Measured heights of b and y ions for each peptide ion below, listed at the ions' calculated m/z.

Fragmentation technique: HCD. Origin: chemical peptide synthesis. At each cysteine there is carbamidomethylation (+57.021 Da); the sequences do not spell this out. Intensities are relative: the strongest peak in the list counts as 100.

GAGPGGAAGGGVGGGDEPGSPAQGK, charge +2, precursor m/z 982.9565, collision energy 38
129.066 3 b_2
147.113 6 y_1
186.087 6 b_3
204.134 22 y_2
283.140 24 b_4
332.193 20 y_3
340.162 21 b_5
397.183 14 b_6
403.230 13 y_4
468.220 10 b_7
500.283 100 y_5
539.257 8 b_8
550.254 3 y_12^2
587.315 13 y_6
644.336 8 y_7
741.389 70 y_8
870.432 6 y_9
1099.501 4 y_12
1156.523 10 y_13
1426.656 6 y_17

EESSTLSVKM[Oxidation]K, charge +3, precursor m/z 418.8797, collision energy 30
147.113 11 y_1
259.092 4 b_2
261.159 2 y_4^2
294.148 29 y_2
304.675 21 y_5^2
361.217 32 y_6^2
411.741 49 y_7^2
422.243 28 y_3
455.257 55 y_8^2
498.773 67 y_9^2
521.312 19 y_4
563.295 3 y_10^2
608.344 100 y_5
721.428 38 y_6
822.475 15 y_7
909.507 2 y_8

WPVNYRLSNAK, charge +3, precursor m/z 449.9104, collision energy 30
147.113 10 y_1
218.150 4 y_2
332.193 1 y_3
419.225 2 y_4
426.240 1 y_7^2
483.262 14 y_8^2
508.769 1 b_8^2
532.309 1 y_5
532.796 17 y_9^2
581.322 100 y_10^2
688.410 2 y_6
851.473 4 y_7
965.516 17 y_8
1016.531 2 b_8
1064.585 5 y_9

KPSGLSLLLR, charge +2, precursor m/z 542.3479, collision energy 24
175.119 11 y_1
226.155 32 b_2
288.203 1 y_2
313.187 2 b_3
370.208 1 b_4
401.287 2 y_3
455.292 1 b_9^2
478.300 100 y_9^2
483.293 8 b_5
514.371 2 y_4
570.325 1 b_6
601.403 12 y_5
683.409 2 b_7
714.487 4 y_6
771.509 13 y_7
796.493 4 b_8
858.541 54 y_8
909.577 6 b_9
955.594 86 y_9